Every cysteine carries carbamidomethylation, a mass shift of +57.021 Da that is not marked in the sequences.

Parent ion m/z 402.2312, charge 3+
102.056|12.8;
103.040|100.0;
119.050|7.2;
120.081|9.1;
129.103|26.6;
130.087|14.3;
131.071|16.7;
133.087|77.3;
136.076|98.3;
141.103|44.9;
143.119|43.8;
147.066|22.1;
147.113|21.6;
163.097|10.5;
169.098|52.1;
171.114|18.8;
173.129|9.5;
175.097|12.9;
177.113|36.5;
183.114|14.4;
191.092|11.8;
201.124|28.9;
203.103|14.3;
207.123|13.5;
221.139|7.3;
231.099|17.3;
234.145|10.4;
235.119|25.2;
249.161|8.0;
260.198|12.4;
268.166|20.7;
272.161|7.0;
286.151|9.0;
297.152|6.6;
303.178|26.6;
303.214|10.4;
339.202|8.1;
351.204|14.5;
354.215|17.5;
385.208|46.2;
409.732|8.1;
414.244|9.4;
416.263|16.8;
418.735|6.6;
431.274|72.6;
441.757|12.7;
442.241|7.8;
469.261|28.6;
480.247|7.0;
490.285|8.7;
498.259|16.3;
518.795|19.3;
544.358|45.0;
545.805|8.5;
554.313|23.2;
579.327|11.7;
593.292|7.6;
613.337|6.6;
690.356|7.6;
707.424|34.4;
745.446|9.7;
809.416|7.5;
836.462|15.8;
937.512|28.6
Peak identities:
y1+ +K: 147.113
y2+ +R: 303.214
y3+ +Q: 431.274
y4+ +I: 544.358
y5+ +Y: 707.424
y5++: 354.215
y6+ +E: 836.462
y6++: 418.735
y7+ +T: 937.512
y7++: 469.261
y8++ +V: 518.795
y9++ +A: 554.313
b2+ +PA: 169.098
b3+ +V: 268.166
b5+ +TE: 498.259
y1-H2O+: 129.103
y1-NH3+: 130.087
y3-NH3+: 414.244
y6-H2O++: 409.732
y9-NH3++: 545.805
b4-H2O+: 351.204
b5-H2O+: 480.247
a2+: 141.103
int(AV-CO): 143.119
int(AV): 171.114
int(VT-CO): 173.129
int(VT-H2O): 183.114
int(VT): 201.124
int(TE-CO): 203.103
int(TE): 231.099
int(AVT): 272.161
imm. E: 102.056
imm. Y: 136.076
Candidates, best first:
#1 PAVTEYIQRK (secure, 99%)
Precursor error: +8.8 ppm; Protein match: Fructose-1,6-bisphosphatase 1 (FBP1, P09467); Residues: 222-231

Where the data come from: The sample material stems from Homo sapiens. Recorded for this sample: method: Q Exactive, LC-MS/MS. Fragmentation was carried out by HCD.